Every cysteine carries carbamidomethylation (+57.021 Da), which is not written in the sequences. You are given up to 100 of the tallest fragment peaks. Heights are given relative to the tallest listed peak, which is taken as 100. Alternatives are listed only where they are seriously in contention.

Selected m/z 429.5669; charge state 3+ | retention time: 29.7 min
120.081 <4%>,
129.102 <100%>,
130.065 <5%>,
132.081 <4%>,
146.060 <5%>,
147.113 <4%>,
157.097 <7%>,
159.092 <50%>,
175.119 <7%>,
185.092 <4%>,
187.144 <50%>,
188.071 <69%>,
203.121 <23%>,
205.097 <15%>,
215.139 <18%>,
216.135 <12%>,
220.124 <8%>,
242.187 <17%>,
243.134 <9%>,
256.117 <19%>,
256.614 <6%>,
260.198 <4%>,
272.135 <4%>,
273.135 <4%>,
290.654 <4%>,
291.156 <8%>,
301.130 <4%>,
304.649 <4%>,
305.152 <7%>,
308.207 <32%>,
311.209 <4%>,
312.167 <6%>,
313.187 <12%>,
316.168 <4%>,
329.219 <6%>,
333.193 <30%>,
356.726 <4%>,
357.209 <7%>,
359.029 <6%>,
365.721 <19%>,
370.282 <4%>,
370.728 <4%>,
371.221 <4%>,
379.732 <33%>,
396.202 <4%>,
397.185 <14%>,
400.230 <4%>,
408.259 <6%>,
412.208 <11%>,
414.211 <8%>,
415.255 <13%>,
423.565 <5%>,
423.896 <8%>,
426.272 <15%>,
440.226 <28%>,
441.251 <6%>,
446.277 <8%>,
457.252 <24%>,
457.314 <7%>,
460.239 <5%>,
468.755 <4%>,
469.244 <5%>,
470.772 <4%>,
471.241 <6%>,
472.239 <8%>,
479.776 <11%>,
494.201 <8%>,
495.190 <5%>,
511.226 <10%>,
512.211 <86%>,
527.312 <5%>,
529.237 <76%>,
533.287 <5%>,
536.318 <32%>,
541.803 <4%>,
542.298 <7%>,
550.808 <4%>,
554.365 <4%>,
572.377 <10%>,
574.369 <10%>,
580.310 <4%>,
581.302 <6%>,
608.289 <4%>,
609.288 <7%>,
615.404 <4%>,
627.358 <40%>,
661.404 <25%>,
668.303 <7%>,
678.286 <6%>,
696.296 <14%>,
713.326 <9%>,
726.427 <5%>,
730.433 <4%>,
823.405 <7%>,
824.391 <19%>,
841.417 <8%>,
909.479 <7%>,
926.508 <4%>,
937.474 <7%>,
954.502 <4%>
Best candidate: QERDPSKIKW (high)
Modified residues: none | Cleavages seen: 7 of 9 | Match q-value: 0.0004 | Protein match: Glyceraldehyde-3-phosphate dehydrogenase (GAPDH, P04406) | Protein positions: 78-87 | Residues whose order the peaks leave open: Q1-R3
Fragment annotation:
mz,ion
159.092,imm W
205.097,y1
256.117,b4-H2O 2+
311.209,int. SKI-H2O
313.187,int. PSK
316.168,y2-NH3
329.219,int. SKI
333.193,y2
370.282,int. KIK
370.728,y6-H2O 2+
371.221,y6-NH3 2+
379.732,y6 2+
396.202,b3-H2O
397.185,b3-NH3
412.208,b7-H2O 2+
414.211,b3
423.565,parent-H2O 3+
423.896,parent-NH3 3+
426.272,int. PSKI
446.277,y3
457.314,int. SKIK
468.755,b8-H2O 2+
469.244,b8-NH3 2+
511.226,b4-H2O
512.211,b4-NH3
529.237,b4
533.287,b9-NH3 2+
541.803,b9 2+
554.365,int. PSKIK
574.369,y4
661.404,y5
696.296,b6-NH3
713.326,b6
823.405,b7-H2O
824.391,b7-NH3
841.417,b7
926.508,a8
937.474,b8-NH3
954.502,b8

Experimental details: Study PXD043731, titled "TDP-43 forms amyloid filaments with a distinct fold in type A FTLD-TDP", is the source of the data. Derived from Homo sapiens. Proteins were proteolysed with chymotrypsin. Data were collected with HCD fragmentation on Orbitrap Eclipse.